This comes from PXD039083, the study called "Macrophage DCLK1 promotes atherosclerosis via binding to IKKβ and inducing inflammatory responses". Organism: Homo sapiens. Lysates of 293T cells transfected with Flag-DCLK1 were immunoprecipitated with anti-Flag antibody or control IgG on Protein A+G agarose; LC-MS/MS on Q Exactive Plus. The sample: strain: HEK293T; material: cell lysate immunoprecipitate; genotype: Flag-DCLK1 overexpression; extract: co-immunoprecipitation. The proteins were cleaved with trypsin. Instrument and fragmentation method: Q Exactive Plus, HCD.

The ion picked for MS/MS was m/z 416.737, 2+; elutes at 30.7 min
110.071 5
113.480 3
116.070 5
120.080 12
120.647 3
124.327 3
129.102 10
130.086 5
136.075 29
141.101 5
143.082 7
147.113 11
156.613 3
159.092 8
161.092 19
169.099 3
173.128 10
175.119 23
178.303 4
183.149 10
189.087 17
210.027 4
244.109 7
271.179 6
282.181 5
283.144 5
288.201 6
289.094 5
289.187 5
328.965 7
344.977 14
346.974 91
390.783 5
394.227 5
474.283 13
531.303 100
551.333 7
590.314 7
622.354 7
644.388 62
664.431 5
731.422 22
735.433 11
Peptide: TSIGWLR
How sure: secure
Formula: C38H61N11O10
Calculated monoisotopic mass: 831.4603 Da
Explained intensity: 47%
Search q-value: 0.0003
Precursor neutral mass: 831.459 Da
Assignments: 159.09 [W immonium], 161.09 [a2], 175.12 [y1], 189.09 [b2], 244.11 [int. GW], 271.18 [y2-NH3], 288.20 [y2], 474.28 [y3], 531.30 [y4], 644.39 [y5], 731.42 [y6]